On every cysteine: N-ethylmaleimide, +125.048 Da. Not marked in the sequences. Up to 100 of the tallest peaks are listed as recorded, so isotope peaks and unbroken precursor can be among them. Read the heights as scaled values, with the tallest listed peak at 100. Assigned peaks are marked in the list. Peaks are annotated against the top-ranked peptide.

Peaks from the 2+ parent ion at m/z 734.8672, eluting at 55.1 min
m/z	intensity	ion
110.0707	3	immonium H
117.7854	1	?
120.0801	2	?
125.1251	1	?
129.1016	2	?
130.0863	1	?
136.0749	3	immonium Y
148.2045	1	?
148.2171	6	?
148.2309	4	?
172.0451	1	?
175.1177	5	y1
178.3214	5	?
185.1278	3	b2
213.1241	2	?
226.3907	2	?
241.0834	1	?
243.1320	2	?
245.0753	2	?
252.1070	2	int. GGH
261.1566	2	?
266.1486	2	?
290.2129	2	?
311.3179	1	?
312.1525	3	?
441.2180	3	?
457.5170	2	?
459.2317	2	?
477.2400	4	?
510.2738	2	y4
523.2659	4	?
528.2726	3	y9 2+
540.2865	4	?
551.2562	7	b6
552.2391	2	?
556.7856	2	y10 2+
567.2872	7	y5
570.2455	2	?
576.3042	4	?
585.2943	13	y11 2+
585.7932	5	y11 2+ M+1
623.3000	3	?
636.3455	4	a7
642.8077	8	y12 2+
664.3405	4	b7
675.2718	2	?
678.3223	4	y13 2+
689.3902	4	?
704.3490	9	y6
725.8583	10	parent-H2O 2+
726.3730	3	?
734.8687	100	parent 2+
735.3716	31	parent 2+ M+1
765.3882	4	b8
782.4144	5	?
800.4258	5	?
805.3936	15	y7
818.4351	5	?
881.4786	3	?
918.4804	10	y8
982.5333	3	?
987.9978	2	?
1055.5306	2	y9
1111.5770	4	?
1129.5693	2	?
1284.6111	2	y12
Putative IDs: {"LADGGHLTHGAYTR": 0.99}
Elemental formula: C63H97N21O20; Calculated monoisotopic mass: 1467.7219 Da; Intensity explained: 70%; Bonds covered: 11 of 13; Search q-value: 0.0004; Observed mass: 1467.720 Da; Peptide ends: one end was not made by the enzyme; Order taken from the database: A11-T13

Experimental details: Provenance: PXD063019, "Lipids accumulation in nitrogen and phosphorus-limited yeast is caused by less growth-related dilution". Organisms in this study: Yarrowia lipolytica and Rhodotorula toruloides. Experimental condition: strain: IFO0880; material: cells; method: label-free data-dependent acquisition, Orbitrap Fusion Lumos. The peptides come from proteins digested with trypsin. Note that fragmentation was by HCD.